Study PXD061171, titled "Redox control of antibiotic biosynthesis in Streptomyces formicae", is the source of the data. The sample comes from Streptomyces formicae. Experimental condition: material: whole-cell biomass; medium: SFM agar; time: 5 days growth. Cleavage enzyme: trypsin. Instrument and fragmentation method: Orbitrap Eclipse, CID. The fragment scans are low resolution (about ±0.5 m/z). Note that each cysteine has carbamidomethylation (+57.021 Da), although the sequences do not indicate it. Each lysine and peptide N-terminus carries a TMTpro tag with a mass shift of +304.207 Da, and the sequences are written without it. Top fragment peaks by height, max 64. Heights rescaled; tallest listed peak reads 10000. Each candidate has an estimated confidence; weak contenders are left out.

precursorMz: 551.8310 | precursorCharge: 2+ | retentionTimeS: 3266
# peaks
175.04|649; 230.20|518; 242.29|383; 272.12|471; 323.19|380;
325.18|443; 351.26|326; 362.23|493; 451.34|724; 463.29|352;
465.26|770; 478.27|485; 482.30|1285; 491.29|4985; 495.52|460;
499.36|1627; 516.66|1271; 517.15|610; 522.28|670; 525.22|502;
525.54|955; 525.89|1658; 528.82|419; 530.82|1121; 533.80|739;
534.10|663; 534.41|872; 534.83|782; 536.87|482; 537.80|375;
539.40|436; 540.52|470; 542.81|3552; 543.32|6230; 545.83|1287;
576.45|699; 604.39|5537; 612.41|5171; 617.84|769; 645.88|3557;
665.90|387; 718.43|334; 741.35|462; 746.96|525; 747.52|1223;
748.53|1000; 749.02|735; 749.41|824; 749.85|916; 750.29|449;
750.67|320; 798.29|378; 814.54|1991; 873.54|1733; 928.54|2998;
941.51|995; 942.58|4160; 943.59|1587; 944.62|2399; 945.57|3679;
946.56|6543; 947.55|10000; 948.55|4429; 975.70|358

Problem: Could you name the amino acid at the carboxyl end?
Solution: R, that is, arginine.

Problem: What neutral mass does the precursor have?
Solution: Computed: 1101.647 Da. Method: (m/z − 1.00728) × 2.

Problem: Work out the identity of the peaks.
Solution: 175.04: y1, 499.36: y4, 612.41: y5, 741.35: y6, 362.23: b1, 491.29: b2, 604.39: b3, 814.54: b5, 928.54: b6, 272.12: y2-NH3, 482.30: y4-NH3, 463.29: a2, 576.45: a3, 543.32: prec-H2O++

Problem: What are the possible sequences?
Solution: GELPLNR
Probability correct: 99%
Next best: none found

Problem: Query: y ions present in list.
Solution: y1, y4, y5 and y6.

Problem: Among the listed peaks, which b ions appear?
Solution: b1, b2, b3, b5 and b6.

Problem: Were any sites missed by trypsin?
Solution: Count: 0.

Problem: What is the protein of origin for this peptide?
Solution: 4-hydroxyproline epimerase (KY5_6953c, A0A291QJT1), residues 270 to 276.